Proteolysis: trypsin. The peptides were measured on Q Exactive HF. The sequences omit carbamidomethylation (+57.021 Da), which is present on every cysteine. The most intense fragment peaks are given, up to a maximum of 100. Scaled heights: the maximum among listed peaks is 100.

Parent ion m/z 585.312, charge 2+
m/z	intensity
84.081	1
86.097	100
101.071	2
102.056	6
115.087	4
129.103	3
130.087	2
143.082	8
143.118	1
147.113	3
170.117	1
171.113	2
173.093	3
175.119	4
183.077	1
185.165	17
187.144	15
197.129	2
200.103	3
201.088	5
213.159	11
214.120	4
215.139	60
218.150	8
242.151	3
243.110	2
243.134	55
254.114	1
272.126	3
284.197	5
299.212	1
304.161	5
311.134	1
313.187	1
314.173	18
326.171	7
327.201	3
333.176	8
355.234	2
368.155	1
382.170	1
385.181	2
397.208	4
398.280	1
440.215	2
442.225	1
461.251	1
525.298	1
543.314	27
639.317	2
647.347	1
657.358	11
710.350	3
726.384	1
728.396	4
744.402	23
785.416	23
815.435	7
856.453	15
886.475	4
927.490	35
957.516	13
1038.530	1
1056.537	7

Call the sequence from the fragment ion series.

Precursor record: m/z 585.312 | charge 2+ | neutral mass 1168.609 Da.

y ions, from the C-terminus, starting at water plus a proton (19.018):
y1 147.113: +128.095 = K
y2 218.150: +71.037 = A
y3 333.176: +115.026 = D
y5 543.314: +210.138 = perhaps L/I + P (order unknown)
y6 657.358: +114.044 = N
y7 728.396: +71.038 = A
y8 785.416: +57.020 = G
y9 856.453: +71.037 = A
y10 927.490: +71.037 = A
y11 1056.537: +129.047 = E
The last y ion falls 113.08 short of MH+, which corresponds to L/I

b series, N-terminal residue first, counted from a proton (1.007):
b2 243.134: +242.127 = perhaps E + L/I, or K + N (order unknown)
b3 314.173: +71.039 = A

That gives LEAAGAN{210.138}DAK; these steps do not settle the rest. L stands for leucine or isoleucine, which have the same mass.

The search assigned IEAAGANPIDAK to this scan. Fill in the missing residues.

210.138 = PI (calculated 210.137)
The whole peptide comes to 1168.609 Da, against 1168.609 measured.

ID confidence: 99%
Peak labels: imm. K-NH3 84.08, imm. L/I 86.10, imm. E 102.06, int. AA-CO 115.09, y1-H2O 129.10, y1-NH3 130.09, int. AA 143.08, y1 147.11, int. EA-CO 173.09, int. EA-H2O 183.08, int. AAG 200.10, int. EA 201.09, a2 215.14, y2 218.15, int. GAN 243.11, b2 243.13, int. EAA-H2O 254.11, int. EAA 272.13, b3 314.17, int. PID 326.17, y3 333.18, int. PIDA 397.21, int. NPID 440.22, y5-H2O 525.30, y5 543.31, y6 657.36, y7 728.40, y8 785.42, y9 856.45, y10 927.49, y11-H2O 1038.53, y11 1056.54